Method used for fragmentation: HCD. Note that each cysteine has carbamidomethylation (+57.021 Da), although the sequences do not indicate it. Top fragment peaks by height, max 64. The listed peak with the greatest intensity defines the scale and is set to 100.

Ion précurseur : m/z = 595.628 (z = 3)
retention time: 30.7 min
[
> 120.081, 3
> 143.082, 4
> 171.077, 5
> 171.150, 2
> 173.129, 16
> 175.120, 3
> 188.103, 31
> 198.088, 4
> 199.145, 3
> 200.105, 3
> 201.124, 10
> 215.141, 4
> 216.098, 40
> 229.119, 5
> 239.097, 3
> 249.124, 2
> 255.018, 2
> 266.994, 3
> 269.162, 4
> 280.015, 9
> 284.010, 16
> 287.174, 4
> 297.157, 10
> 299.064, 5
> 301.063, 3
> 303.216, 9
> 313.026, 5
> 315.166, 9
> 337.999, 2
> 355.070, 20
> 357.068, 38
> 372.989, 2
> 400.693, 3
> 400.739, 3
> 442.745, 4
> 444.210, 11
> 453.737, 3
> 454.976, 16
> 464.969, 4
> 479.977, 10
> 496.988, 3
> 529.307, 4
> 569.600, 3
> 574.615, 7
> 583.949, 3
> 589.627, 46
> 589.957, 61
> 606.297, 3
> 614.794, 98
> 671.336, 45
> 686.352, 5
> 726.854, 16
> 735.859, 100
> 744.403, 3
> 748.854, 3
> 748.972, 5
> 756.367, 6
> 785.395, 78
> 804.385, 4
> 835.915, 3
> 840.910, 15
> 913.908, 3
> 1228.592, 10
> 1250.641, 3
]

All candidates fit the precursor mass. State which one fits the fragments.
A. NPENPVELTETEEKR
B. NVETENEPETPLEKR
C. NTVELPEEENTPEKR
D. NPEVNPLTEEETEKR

Option C. Matched b and y ion counts: 3 for A, 5 for B, 13 for C and 3 for D.

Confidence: confident
Fragment assignments: 175.12 [y1], 303.22 [y2], 529.31 [y4], 744.40 [y6], 1228.59 [y10], 614.79 [y10++], 671.34 [y11++], 735.86 [y12++], 785.40 [y13++], 835.92 [y14++], 216.10 [b2], 315.17 [b3], 444.21 [b4], 726.85 [y12-H2O++], 198.09 [b2-H2O], 297.16 [b3-H2O], 188.10 [a2], 287.17 [a3], 589.63 [precursor-H2O+++], 589.96 [precursor-NH3+++], 173.13 [int(TV-CO)], 201.12 [int(TV)], 229.12 [int(VE)]